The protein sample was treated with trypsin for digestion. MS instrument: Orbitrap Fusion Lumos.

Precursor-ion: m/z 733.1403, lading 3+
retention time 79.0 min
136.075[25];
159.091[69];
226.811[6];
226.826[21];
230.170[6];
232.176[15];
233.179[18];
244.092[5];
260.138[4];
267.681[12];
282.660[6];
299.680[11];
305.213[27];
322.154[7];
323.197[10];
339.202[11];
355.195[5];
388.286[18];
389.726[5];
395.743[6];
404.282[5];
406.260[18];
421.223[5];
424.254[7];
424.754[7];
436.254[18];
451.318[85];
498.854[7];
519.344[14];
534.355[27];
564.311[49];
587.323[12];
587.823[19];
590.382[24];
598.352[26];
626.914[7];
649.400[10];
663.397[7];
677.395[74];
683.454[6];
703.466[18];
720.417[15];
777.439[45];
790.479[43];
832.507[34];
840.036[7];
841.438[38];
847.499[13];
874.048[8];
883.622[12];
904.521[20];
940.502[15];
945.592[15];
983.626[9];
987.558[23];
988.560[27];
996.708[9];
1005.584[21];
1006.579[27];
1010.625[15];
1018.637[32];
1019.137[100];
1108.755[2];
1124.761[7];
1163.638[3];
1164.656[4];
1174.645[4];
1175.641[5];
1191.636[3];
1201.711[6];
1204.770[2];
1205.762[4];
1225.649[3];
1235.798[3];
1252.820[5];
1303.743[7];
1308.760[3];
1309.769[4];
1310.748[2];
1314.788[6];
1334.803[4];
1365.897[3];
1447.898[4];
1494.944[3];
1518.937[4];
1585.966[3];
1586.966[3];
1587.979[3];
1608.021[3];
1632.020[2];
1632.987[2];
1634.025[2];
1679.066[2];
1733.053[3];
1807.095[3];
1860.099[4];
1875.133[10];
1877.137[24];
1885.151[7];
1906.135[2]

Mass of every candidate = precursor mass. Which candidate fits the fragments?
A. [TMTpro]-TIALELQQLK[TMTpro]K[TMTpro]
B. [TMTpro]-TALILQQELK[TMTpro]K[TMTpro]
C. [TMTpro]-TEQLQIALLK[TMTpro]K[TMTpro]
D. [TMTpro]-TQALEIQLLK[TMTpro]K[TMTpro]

It is A, [TMTpro]-TIALELQQLK[TMTpro]K[TMTpro]. Count the b and y ions that match: 22 for A, 12 for B, 9 for C and 9 for D.

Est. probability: 99%
Peak annotations:
  305.213 intact tag
  406.260 b(1)
  451.318 y(1)
  498.854 y(3)++
  519.344 b(2)
  590.382 b(3)
  626.914 y(5)++
  683.454 y(6)++
  703.466 b(4)
  832.507 b(5)
  840.036 y(9)++
  874.048 b(10)++
  883.622 y(2)
  945.592 b(6)
  996.708 y(3)
  1124.761 y(4)
  1201.711 b(8)
  1235.798 y(5)-NH3
  1252.820 y(5)
  1314.788 b(9)
  1365.897 y(6)
  1494.944 y(7)
  1608.021 y(8)
  1679.066 y(9)
Probable second peptide in the scan: [TMTpro]-MQLIGGTWYGGEM[Oxidation]K[TMTpro] (3+, m/z 732.39): b(2) 564.311, y(2) 598.352, b(3) 677.395, b(4) 790.479, y(5) 841.438, b(5) 847.499, b(6) 904.521